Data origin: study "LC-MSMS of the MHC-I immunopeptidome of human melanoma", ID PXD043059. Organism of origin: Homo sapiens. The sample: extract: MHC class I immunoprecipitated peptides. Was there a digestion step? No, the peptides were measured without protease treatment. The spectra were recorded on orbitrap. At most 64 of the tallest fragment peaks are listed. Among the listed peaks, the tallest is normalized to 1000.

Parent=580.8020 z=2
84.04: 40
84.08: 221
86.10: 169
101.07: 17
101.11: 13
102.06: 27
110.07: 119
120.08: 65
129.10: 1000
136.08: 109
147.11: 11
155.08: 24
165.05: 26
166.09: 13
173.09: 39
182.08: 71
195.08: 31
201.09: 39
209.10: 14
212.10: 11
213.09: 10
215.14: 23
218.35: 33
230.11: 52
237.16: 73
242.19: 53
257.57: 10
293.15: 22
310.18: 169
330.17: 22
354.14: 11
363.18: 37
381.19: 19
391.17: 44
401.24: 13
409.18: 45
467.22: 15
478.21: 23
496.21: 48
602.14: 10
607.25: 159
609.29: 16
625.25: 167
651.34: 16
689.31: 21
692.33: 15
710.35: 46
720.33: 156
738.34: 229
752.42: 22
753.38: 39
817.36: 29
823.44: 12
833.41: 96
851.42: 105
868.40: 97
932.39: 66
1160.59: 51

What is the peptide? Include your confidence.
EAAHSEILKY
Conf.: 0.99

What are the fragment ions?
m/z 738.34: b7
m/z 84.08: imm. K-NH3
m/z 86.10: imm. L/I
m/z 310.18: y2
m/z 625.25: b6
m/z 607.25: b6-H2O
m/z 720.33: b7-H2O
m/z 110.07: imm. H
m/z 136.08: imm. Y
m/z 851.42: b8
m/z 833.41: b8-H2O
m/z 182.08: y1
m/z 242.19: int LK
m/z 1160.59: precursor
m/z 496.21: b5
m/z 710.35: a7
m/z 409.18: b4
m/z 391.17: b4-H2O
m/z 84.04: imm. E-H2O
m/z 173.09: a2
m/z 201.09: b2
m/z 102.06: a1
m/z 478.21: b5-H2O
m/z 752.42: y6
m/z 293.15: y2-NH3
m/z 330.17: int SEI
m/z 381.19: a4
m/z 467.22: int HSEI
m/z 209.10: int AH
m/z 101.11: imm. K
m/z 354.14: int HSE

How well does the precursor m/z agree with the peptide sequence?
Using the theoretical m/z of 580.8009, one obtains an error of +1.8 ppm.

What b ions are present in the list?
b2, b4, b5, b6, b7 and b8.